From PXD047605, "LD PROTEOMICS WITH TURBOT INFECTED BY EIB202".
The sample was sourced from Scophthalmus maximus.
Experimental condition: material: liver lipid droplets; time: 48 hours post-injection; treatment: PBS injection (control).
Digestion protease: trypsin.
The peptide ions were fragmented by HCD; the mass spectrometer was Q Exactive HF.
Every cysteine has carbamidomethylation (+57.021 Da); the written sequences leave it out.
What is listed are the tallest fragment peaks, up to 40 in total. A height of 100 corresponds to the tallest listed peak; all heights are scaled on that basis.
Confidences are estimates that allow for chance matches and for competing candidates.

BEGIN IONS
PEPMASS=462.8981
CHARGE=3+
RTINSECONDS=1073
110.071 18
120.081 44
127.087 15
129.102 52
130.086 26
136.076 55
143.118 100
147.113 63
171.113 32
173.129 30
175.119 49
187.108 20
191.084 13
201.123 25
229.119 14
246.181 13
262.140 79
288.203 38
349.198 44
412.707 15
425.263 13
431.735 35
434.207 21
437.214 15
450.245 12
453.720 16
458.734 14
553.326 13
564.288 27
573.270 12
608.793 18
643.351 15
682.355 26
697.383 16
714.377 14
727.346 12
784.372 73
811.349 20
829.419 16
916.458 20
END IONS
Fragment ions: 175.119 y(1)+, 288.203 y(2)+, 425.263 y(3)+, 553.326 y(4)+, 682.355 y(5)+, 829.419 y(6)+, 916.458 y(7)+, 458.734 y(7)++, 573.270 y(9)++, 608.793 y(10)++, 171.113 b(2)+, 143.118 a(2)+, 110.071 imm(H), 120.081 imm(F)
Interpretation: GLANDSFEQHIR
P(correct): 0.99
Modified residues: none
Formula: C59H91N19O20
Calculated monoisotopic mass: 1385.6688 Da
Observed mass: 1385.672 Da
Stretches of unproven order: G1-L2, N4-D5